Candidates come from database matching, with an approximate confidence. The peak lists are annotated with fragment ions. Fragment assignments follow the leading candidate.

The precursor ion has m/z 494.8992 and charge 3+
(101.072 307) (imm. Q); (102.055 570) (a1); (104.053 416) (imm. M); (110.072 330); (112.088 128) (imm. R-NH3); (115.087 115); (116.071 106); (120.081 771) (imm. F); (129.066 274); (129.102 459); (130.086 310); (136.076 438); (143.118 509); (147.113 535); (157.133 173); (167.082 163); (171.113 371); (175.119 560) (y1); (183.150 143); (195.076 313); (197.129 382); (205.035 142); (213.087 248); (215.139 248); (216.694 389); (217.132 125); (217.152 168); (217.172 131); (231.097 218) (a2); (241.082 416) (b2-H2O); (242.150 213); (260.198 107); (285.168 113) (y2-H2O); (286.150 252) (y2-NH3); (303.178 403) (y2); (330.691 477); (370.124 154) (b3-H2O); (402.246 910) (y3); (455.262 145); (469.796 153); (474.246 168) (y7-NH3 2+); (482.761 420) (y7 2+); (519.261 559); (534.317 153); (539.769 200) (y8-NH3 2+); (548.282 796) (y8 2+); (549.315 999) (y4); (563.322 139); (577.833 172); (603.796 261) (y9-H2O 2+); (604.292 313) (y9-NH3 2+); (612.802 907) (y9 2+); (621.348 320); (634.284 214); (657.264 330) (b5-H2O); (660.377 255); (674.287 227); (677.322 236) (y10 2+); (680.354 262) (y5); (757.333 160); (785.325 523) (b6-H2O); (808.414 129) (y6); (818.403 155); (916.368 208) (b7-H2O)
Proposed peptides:
1. EEEMRQMFVQR | firm, 99%
PTMs: none | Chemical formula: C61H99N19O20S2 | Monoisotopic mass: 1481.6755 Da | Precursor error: +0.2 ppm | Share of listed intensity explained: 54% | Bond coverage: 10 of 10 | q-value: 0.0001 | Protein: Septin-6 (Septin6, Q9R1T4) | Location: 339-349 | Taxon: Mus musculus | Neutral mass: 1481.676 Da

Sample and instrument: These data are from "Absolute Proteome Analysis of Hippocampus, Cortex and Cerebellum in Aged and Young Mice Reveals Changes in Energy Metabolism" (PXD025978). The sample is from Mus musculus. Sample details: strain: C57BL/10J; extract: SDS lysate, MED FASP LysC and trypsin digest. Proteolytic enzyme: trypsin. Measured on Q Exactive HF (HCD).